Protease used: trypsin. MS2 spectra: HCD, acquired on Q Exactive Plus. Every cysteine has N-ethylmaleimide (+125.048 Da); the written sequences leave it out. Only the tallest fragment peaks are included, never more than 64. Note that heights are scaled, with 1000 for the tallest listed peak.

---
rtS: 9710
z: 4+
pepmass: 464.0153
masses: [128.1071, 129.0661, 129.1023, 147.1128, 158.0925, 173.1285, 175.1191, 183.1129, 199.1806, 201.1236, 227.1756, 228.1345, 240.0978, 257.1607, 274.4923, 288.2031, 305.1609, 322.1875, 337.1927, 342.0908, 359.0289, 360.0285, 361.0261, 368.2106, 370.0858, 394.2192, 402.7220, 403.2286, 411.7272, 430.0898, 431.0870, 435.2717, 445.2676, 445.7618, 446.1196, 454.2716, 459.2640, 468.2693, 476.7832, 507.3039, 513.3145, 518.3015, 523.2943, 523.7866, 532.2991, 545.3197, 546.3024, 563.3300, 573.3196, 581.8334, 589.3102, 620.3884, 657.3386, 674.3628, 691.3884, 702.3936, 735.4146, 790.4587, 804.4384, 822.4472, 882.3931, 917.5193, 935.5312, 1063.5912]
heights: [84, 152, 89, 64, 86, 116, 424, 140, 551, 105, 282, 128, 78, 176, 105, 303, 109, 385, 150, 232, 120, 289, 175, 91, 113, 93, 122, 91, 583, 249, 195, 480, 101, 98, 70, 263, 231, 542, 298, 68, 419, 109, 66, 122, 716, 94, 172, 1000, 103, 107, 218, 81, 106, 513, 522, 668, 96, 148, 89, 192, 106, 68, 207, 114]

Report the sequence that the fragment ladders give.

Neutral mass 1852.032 Da (precursor m/z 464.0153, 4+).

Start at 19.018 (water plus a proton) and follow the y series from the C-terminus:
y1 175.1191: +156.1013 = R
y2 322.1875: +147.0684 = F
y3 435.2717: +113.0842 = L/I
y4 563.3300: +128.0583 = Q
y5 691.3884: +128.0584 = Q
y6 790.4587: +99.0703 = V
From the last y ion to the whole peptide (MH+): 1062.58 = a gap, not read here

Take a proton (1.007) as the start and read the b series from the N-terminus:
b2 257.1607: +256.1534 = possibly K + Q (order not shown)
b3 394.2192: +137.0585 = H
b4 507.3039: +113.0847 = L/I
b5 620.3884: +113.0845 = L/I
b6 735.4146: +115.0262 = D
b7 822.4472: +87.0326 = S
b8 935.5312: +113.0840 = L/I
b9 1063.5912: +128.0600 = Q

What the steps support is {256.1534}HLLDSLQVQQLFR; they leave the rest open. Read L as L or I.

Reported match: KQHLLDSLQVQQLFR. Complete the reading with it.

256.1534 = KQ (calculated 256.154)
Calculated mass 1852.032 Da; observed 1852.032 Da.

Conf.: very strong, 99%
Interpreted peaks:
- y1-NH3, 158.0925
- int SL-CO, 173.1285
- y1, 175.1191
- int SL-H2O, 183.1129
- int LL-CO, 199.1806
- int SL, 201.1236
- int LL, 227.1756
- int QV, 228.1345
- b2, 257.1607
- y2-NH3, 305.1609
- y2, 322.1875
- b6^2, 368.2106
- b3, 394.2192
- b7-H2O^2, 402.7220
- b7^2, 411.7272
- y3, 435.2717
- b8-H2O^2, 459.2640
- b8^2, 468.2693
- b4, 507.3039
- b9-H2O^2, 523.2943
- b9-NH3^2, 523.7866
- b9^2, 532.2991
- y4-H2O, 545.3197
- y4-NH3, 546.3024
- y4, 563.3300
- b10-NH3^2, 573.3196
- b10^2, 581.8334
- b5, 620.3884
- y5-NH3, 674.3628
- y5, 691.3884
- b6, 735.4146
- y6, 790.4587
- b7-H2O, 804.4384
- b7, 822.4472
- b8-H2O, 917.5193
- b8, 935.5312
- b9, 1063.5912